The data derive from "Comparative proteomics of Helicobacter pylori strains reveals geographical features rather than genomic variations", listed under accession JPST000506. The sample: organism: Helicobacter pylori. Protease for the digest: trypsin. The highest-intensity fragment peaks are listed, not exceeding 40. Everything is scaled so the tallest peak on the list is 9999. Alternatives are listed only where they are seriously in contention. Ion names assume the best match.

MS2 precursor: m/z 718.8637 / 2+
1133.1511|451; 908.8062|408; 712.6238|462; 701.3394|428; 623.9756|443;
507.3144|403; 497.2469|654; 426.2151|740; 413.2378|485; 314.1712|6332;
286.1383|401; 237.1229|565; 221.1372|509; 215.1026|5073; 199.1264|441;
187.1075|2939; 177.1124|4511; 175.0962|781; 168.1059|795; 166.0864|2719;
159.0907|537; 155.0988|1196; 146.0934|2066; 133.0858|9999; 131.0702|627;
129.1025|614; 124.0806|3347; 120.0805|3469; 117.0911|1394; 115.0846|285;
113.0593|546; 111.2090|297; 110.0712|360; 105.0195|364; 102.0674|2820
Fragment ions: 166.09: y1 +F | 237.12: y2 +A | 215.10: b2 +DV | 314.17: b3 +V | 413.24: b4 +V | 187.11: a2 | 426.22: int. PAWA | 497.25: int. PAWAA | 120.08: F immonium | 159.09: W immonium
Sequence: DVVVPAWAAGFSAF
How sure: strong
Modifications: none
Monoisotopic mass: 1435.7136 Da
Matched intensity: 41%
Bond coverage: 5 of 13
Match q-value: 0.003
Measured neutral mass: 1435.713 Da
Specificity: one end was not made by the enzyme
Order not shown by the fragments: D1-V2, P5-S12